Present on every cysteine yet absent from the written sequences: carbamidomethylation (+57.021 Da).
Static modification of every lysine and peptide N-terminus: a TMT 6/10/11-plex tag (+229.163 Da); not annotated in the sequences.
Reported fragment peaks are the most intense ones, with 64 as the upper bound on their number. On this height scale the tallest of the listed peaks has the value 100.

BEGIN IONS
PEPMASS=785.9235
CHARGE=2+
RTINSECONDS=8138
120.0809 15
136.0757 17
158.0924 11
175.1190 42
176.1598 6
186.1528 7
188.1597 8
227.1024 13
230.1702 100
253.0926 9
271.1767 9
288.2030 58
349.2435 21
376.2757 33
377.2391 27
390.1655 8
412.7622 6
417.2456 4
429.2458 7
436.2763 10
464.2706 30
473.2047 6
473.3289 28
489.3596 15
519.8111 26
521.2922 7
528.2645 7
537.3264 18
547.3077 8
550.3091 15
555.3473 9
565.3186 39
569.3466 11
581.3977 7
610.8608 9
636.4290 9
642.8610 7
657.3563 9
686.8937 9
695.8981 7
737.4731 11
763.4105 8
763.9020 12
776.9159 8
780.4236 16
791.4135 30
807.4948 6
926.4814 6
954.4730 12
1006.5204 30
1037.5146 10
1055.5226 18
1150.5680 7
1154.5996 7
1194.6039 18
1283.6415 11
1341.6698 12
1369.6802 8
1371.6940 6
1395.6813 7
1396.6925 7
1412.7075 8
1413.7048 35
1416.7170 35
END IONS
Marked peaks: 175.1190 = y1, 288.2030 = y2, 417.2456 = y3, 780.4236 = y6, 1006.5204 = y8, 1194.6039 = y10, 377.2391 = b1, 464.2706 = b2, 565.3186 = b3, 791.4135 = b5, 954.4730 = b6, 1055.5226 = b7, 1154.5996 = b8, 1283.6415 = b9, 158.0924 = y1-17, 271.1767 = y2-17, 547.3077 = b3-18, 1037.5146 = b7-18, 349.2435 = a1, 436.2763 = a2, 537.3264 = a3, 926.4814 = a6, 776.9159 = precursor-18^2+, 227.1024 = int(PE), 390.1655 = int(PEY), 120.0809 = imm F, 136.0757 = imm Y, 230.1702 = cleaved tag
Suggested sequence: FSTPEYTVELR
Confidence: 0.90
PTMs: only the fixed ones
Elemental formula: C69[13C]4H112N15[15N]O22
Calculated monoisotopic mass: 1569.8242 Da
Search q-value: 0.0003

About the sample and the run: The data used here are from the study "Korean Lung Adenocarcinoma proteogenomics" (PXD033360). Biological source: Homo sapiens. Experimental condition: material: lung tissue; clinical group: never-smoker lung adenocarcinoma without EGFR or ALK alteration; extract: tryptic peptides, high-pH reversed-phase fraction, global proteome; fraction: 12. Proteolysis was carried out with trypsin. Data were collected with HCD fragmentation on Q Exactive.